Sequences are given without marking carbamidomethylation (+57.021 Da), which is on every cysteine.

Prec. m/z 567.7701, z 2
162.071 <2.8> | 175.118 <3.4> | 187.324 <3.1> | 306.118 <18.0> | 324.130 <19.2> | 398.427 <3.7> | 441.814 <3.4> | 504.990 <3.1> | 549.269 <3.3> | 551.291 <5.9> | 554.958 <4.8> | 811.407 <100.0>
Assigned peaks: 175.118 is y1 +R, 551.291 is y5, 811.407 is y7 +PY, 324.130 is b3 +EGH, 306.118 is b3-H2O
Likeliest peptide: EGHPYFASAR [probable]
Modified residues: none | Precursor mass error: +0.2 ppm | Explained intensity: 86% | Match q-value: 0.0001 | Measured neutral mass: 1133.526 Da | Order not fixed by the main ion series: E1-H3, P4-Y5, F6-A9

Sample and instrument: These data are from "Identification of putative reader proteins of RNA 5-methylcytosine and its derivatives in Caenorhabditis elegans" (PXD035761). The origin of the sample is Caenorhabditis elegans. Experimental condition: material: whole worm lysate, RNA bait pulldown; time: gravid adult; medium: NGM plates with E. coli HB101. Digest: trypsin. Note that the instrument was Q Exactive. Note that fragments of known charge are reported as if singly charged.